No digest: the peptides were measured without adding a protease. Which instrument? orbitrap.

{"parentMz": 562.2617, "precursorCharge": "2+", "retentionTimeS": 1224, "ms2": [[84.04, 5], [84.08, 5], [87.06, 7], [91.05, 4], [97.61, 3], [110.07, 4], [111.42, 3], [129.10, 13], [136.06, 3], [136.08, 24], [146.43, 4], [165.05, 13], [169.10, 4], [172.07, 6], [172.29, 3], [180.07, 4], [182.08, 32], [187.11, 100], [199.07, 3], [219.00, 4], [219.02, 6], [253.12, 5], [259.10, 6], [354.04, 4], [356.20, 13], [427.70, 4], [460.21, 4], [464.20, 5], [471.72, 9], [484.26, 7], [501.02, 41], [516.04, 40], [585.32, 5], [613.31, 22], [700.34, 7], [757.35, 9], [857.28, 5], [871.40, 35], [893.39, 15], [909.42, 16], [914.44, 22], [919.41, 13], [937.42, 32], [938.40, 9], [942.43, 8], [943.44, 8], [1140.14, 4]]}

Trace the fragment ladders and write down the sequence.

The precursor ion at m/z 562.2617 carries charge 2+, so its neutral mass is 1122.509 Da.

b series, reading in from the N-terminus, initial value a proton (1.007):
b ion 356.20: +355.19 = a gap that this step does not resolve
b ion 484.26: +128.06 = Q
b ion 613.31: +129.05 = E
b ion 700.34: +87.03 = S
b ion 757.35: +57.01 = G
b ion 871.40: +114.05 = N
b ion 942.43: +71.03 = A
From the last b ion to the whole peptide (MH+, less water): 163.08 = Y

From these steps alone: <355.19>QESGNAY.

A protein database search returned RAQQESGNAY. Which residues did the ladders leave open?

The gap of 355.19 is RAQ, calculated 355.197.
Its calculated mass is 1122.505 Da, and the precursor gives 1122.509.

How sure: 99%
Interpreted peaks:
182.08: y1+
253.12: y2+
356.20: b3+
484.26: b4+
613.31: b5+
700.34: b6+
757.35: b7+
871.40: b8+
942.43: b9+
471.72: b9++
427.70: b8-NH3++
914.44: a9+
259.10: internal SGN
84.04: E-H2O immonium
87.06: N immonium
136.08: Y immonium